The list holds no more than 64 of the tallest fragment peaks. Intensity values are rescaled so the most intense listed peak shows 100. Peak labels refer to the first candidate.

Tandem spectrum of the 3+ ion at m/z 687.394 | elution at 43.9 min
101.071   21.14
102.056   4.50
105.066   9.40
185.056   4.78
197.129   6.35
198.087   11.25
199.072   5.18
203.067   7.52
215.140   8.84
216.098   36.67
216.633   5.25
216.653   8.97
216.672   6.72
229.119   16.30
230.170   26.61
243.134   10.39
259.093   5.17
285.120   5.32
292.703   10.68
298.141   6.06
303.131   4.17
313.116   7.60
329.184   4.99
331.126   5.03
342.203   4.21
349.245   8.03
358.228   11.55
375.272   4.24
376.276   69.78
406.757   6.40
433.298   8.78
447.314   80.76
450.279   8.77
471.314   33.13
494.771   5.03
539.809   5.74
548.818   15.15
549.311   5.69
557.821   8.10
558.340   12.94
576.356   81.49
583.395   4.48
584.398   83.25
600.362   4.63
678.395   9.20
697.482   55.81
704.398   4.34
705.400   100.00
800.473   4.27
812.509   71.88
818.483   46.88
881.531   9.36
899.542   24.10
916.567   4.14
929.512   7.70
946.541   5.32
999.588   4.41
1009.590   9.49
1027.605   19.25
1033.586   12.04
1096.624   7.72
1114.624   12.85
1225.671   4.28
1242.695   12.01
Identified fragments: 376.276 [y1+] | 447.314 [y2+] | 576.356 [y3+] | 705.400 [y4+] | 818.483 [y5+] | 946.541 [y6+] | 358.228 [b1+] | 471.314 [b2+] | 584.398 [b3+] | 697.482 [b4+] | 812.509 [b5+] | 899.542 [b6+] | 1027.605 [b7+] | 1114.624 [b8+] | 1242.695 [b9+] | 558.340 [y3-H2O+] | 800.473 [y5-H2O+] | 929.512 [y6-NH3+] | 881.531 [b6-H2O+] | 1009.590 [b7-H2O+] | 1096.624 [b8-H2O+] | 1225.671 [b9-NH3+] | 185.056 [internal DS-H2O] | 198.087 [internal SQ-H2O] | 203.067 [internal DS] | 215.140 [internal LE-CO] | 216.098 [internal SQ] | 229.119 [internal LD] | 243.134 [internal LE] | 259.093 [internal EE] | 285.120 [internal SQS-H2O] | 303.131 [internal SQS] | 313.116 [internal DSQ-H2O] | 329.184 [internal SQL] | 331.126 [internal DSQ] | 342.203 [internal LLD] | 101.071 [imm(Q)] | 102.056 [imm(E)] | 230.170 [tag ion]
Proposed peptide: (+229.16)-QLLLDSQSQLEEAK(+229.16) (confidence 99%)
Elemental formula: C84[13C]8H156N20[15N]2O30
Intensity explained: 84%
Species: Rattus norvegicus
Residues whose order the peaks leave open: none

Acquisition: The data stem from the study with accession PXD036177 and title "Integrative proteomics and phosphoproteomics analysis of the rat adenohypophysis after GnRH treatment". Taxon: Rattus norvegicus. Enzyme: trypsin. Precursors were fragmented using HCD; instrument: Q Exactive HF.